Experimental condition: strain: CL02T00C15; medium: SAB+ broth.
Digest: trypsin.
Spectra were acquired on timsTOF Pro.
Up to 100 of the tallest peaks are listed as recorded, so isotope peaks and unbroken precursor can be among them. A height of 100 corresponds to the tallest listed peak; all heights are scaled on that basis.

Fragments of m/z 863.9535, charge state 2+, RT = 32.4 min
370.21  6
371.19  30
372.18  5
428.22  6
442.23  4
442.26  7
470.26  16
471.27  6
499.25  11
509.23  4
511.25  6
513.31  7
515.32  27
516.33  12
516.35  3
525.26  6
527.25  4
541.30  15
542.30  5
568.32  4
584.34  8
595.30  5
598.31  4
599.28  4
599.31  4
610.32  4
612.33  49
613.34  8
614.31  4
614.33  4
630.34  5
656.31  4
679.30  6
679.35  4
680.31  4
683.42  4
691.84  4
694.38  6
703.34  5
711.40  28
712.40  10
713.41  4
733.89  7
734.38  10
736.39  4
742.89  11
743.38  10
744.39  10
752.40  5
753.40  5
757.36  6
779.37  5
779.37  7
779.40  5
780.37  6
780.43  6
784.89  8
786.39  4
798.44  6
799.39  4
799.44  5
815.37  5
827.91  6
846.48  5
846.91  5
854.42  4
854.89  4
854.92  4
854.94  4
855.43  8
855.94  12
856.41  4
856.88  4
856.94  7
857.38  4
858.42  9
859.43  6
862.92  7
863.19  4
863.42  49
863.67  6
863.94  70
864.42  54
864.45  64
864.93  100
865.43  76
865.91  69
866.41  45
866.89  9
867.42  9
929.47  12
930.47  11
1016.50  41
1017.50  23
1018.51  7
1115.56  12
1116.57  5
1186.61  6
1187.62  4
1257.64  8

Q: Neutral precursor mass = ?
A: 1725.892 Da; that is (m/z − 1.00728) times 2.

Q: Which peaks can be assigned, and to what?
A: y5 515.32, y6 630.34, y8 858.42, y9 929.47, y10 1016.50, y11 1115.56, y12 1186.61, y13 1257.64, y15++ 742.89, b3 371.19, b4 470.26, b5 541.30, b6 612.33, b7 711.40, b8 798.44, y15-H2O++ 733.89, y15-NH3++ 734.38, b6-NH3 595.30, b7-NH3 694.38, b8-H2O 780.43, a4 442.26, a5 513.31, a6 584.34, p-H2O++ 854.94, p-NH3++ 855.43, internal QVAA 370.21, internal EQVA 428.22, b4 13C 471.27, b5 13C 542.30, b6 13C 613.34, b6 13C2 614.33, b7 13C 712.40, b8 13C 799.44, p-NH3++ 13C 855.94, y8 13C 859.43, y9 13C 930.47, y10 13C 1017.50, y10 13C2 1018.51, y11 13C 1116.57, y12 13C 1187.62

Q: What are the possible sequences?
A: IEQVAAVSANNDPTIGK
Confidence: very high
Could also be: none

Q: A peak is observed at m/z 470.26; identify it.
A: That peak, m/z 470.26, is b4: the first 4 residues (IEQV), charge 1+.

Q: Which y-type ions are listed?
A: y5, y6, y8, y9, y10, y11, y12, y13 and y15.

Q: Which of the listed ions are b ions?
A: b3, b4, b5, b6, b7 and b8.

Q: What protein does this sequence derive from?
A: Chaperonin GroEL (groL, A0AA95HUB2), residues 144 to 160 (other genes whose proteins hold it: 1).